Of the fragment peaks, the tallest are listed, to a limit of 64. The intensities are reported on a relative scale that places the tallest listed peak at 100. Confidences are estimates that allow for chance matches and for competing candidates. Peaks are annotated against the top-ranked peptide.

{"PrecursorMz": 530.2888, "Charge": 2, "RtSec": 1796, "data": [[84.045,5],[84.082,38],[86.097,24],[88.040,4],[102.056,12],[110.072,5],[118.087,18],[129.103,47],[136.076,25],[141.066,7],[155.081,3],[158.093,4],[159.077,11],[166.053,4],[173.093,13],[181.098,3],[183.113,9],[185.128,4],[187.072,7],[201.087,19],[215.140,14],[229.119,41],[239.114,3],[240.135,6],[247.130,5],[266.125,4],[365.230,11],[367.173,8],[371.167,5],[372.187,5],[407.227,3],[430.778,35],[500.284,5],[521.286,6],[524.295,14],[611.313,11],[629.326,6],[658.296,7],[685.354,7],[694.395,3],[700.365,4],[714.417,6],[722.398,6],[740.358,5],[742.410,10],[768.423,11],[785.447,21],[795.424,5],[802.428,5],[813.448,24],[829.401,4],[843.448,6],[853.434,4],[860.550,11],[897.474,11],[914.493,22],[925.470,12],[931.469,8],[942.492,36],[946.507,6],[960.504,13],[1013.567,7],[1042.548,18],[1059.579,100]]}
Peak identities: 118.09 y_1; 247.13 y_2; 802.43 y_7; 931.47 y_8; 372.19 b_3; 500.28 b_4; 629.33 b_5; 742.41 b_6; 813.45 b_7; 407.23 b_7^2; 942.49 b_8; 229.12 y_2-H2O; 240.14 b_2-H2O; 611.31 b_5-H2O; 925.47 b_8-NH3; 714.42 a_6; 785.45 a_7; 914.49 a_8; 521.29 precursor-H2O^2; 84.05 imm. E-H2O; 84.08 imm. K-NH3; 86.10 imm. L/I; 102.06 imm. E
Sequence: KENKELAEV
ID confidence: secure, 99%
Modifications: none
Elemental formula: C45H78N12O17
Error: +2.1 ppm
Intensity explained: 40%
Taxon: Homo sapiens
Order not fixed by the main ion series: none

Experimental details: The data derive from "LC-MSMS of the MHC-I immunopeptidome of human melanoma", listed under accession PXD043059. The sample analysed here came from Homo sapiens. Experimental condition: extract: MHC class I immunoprecipitated peptides. There was no protease digestion in this experiment. Instrument of acquisition: orbitrap.